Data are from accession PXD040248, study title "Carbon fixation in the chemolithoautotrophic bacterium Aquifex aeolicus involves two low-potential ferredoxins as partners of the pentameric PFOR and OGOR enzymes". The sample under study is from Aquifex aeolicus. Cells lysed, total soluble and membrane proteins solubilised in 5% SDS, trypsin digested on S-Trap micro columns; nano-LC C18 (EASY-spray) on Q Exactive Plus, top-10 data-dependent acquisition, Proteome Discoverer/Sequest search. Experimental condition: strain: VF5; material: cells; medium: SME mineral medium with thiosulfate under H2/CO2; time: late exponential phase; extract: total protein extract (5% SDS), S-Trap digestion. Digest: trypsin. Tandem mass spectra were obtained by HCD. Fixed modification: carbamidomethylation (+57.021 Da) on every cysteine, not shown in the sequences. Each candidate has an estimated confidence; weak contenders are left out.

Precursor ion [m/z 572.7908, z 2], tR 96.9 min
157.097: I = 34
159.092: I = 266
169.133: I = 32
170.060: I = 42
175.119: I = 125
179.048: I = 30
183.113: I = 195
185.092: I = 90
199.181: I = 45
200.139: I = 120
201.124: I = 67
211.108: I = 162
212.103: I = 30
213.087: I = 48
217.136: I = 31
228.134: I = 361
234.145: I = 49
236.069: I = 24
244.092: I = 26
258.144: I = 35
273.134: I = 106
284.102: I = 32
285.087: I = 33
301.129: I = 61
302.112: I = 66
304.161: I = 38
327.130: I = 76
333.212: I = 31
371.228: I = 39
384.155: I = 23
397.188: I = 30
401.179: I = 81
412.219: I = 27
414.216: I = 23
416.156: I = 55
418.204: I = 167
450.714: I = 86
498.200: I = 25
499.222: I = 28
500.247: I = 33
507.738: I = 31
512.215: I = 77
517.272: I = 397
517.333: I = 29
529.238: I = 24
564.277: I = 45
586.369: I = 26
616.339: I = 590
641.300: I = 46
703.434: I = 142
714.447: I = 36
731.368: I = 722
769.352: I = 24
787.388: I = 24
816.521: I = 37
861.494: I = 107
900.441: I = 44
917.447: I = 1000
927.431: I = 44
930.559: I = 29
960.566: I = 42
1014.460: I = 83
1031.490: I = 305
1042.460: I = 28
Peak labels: 175.119: y1 +R; 304.161: y2 +E; 418.204: y3 +N; 517.272: y4 +V; 616.339: y5 +V; 731.368: y6 +D; 917.447: y7 +W; 1031.490: y8 +N; 228.134: b2 +IN; 414.216: b3 +W; 529.238: b4 +D; 401.179: y3-NH3; 500.247: y4-NH3; 450.714: y7-NH3++; 1014.460: y8-NH3; 507.738: y8-NH3++; 211.108: b2-NH3; 397.188: b3-NH3; 512.215: b4-NH3; 200.139: a2; 564.277: parent-NH3++; 244.092: int NE; 273.134: int NW-CO; 301.129: int NW; 302.112: int WD; 416.156: int NWD; 159.092: imm. W
Leading candidate: INWDVVNER
Confidence in the match: high, 99%
Formula: C50H77N15O16
Monoisotopic mass: 1143.5673 Da
Mass error: -0.2 ppm
Matched intensity: 75%
Backbone bonds with an ion: 8 of 8
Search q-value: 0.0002
From protein: Superoxide dismutase [Fe] (sodB, O67470)
Location: 189-197
Residues whose order the peaks leave open: none